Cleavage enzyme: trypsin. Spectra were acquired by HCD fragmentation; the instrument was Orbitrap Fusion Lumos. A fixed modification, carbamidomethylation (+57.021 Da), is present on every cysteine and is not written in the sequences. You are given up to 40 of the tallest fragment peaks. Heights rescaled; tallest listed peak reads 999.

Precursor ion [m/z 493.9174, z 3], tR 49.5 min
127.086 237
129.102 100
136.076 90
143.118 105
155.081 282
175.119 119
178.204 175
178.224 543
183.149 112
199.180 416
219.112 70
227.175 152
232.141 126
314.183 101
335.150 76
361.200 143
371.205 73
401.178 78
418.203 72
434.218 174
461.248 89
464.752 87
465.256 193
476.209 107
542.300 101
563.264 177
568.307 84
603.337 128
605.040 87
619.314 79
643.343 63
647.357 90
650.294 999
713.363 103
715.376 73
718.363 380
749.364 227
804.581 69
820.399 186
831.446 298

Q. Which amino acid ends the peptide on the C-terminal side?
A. Arginine, written R.

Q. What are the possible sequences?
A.
1) QAAFK(gg)AVSEVCR: almost certain

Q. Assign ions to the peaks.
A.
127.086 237 none
129.102 100 none
136.076 90 none
143.118 105 none
155.081 282 none
175.119 119 y1
178.204 175 none
178.224 543 none
183.149 112 none
199.180 416 none
219.112 70 none
227.175 152 none
232.141 126 none
314.183 101 none
335.150 76 y2
361.200 143 none
371.205 73 none
401.178 78 b4-17
418.203 72 b4
434.218 174 y3
461.248 89 int(AFK(gg))
464.752 87 none
465.256 193 none
476.209 107 none
542.300 101 none
563.264 177 y4
568.307 84 none
603.337 128 none
605.040 87 none
619.314 79 none
643.343 63 none
647.357 90 none
650.294 999 y5
713.363 103 b6-18
715.376 73 none
718.363 380 none
749.364 227 y6
804.581 69 none
820.399 186 y7
831.446 298 none

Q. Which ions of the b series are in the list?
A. b4.

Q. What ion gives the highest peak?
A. m/z 650.294 is labelled y5, which refers to the last 5 residues (SEVCR), charge 1+.

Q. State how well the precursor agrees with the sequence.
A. Using the theoretical m/z of 493.9173, one obtains an error of +0.3 ppm.